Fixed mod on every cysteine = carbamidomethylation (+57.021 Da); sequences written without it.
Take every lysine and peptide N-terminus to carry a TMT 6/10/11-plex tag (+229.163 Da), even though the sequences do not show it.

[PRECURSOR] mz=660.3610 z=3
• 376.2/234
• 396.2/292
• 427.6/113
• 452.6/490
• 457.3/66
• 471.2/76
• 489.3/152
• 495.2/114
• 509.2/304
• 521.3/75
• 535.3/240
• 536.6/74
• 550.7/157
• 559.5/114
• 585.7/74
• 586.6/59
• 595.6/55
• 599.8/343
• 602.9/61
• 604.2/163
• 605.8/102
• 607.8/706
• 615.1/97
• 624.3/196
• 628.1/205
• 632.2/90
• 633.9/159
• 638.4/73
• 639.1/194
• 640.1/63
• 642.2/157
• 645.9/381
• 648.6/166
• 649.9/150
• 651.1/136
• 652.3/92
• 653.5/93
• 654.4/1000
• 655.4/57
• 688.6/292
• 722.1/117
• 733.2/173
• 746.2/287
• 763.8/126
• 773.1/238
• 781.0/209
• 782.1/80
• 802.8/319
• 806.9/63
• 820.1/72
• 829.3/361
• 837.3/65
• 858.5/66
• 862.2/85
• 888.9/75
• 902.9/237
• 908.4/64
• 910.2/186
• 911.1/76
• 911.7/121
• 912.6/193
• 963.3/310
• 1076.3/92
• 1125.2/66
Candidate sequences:
#1 RLGIGQSQEMNTLFR	confident
PTMs: only the fixed ones
Theoretical neutral mass: 1978.0621 Da
Mass error: -0.5 ppm
Intensity explained: 21%
Order not fixed by the main ion series: R1-Q8, M10-T12
Fragment annotation:
535.3 → b(8)^2
599.8 → b(9)^2 +E
773.1 → b(12)^2 +MNT
829.3 → b(13)^2 +L
902.9 → b(14)^2 +F
654.4 → prec-H2O^3

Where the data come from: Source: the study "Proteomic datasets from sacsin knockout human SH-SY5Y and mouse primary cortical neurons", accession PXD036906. The sample originates from Mus musculus. The proteins were cleaved with trypsin. The fragmentation method was CID. The fragment scans are low resolution (about ±0.5 m/z).